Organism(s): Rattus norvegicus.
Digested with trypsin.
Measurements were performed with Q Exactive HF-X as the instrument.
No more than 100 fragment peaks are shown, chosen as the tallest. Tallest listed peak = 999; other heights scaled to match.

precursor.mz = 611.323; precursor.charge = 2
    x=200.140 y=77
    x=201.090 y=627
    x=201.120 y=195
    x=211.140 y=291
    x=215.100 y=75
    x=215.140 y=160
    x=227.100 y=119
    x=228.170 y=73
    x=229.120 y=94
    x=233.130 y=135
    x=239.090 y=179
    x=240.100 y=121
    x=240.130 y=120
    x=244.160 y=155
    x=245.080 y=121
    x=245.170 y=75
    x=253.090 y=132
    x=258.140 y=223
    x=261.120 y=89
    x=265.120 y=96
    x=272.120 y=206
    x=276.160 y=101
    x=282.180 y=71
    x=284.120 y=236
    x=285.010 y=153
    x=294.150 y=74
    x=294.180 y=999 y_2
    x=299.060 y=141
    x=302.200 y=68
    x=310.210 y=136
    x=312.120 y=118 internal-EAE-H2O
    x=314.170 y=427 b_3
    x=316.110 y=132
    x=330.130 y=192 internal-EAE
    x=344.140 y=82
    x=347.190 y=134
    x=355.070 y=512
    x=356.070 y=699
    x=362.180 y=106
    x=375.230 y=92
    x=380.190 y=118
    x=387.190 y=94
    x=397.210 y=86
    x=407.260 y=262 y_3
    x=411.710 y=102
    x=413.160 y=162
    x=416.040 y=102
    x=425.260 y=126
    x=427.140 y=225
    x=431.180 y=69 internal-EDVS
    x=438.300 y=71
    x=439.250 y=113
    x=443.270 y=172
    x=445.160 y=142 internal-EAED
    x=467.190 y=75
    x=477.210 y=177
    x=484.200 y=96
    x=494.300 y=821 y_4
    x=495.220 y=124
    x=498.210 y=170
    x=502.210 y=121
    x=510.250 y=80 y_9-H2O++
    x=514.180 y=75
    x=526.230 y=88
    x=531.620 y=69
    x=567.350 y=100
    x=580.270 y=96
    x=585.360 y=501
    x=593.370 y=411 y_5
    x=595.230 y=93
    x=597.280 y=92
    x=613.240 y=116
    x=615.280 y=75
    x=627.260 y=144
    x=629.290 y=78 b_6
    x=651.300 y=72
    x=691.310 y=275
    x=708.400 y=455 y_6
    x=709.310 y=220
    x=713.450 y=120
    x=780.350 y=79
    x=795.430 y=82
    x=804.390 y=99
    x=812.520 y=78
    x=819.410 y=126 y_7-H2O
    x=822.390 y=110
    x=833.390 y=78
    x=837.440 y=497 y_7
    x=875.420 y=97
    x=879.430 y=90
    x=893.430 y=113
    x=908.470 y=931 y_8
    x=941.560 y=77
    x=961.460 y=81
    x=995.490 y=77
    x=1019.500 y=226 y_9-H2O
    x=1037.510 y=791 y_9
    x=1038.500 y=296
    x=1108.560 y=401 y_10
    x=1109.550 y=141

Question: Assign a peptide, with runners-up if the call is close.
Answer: LAEAEDVSIFK - near certain, 99%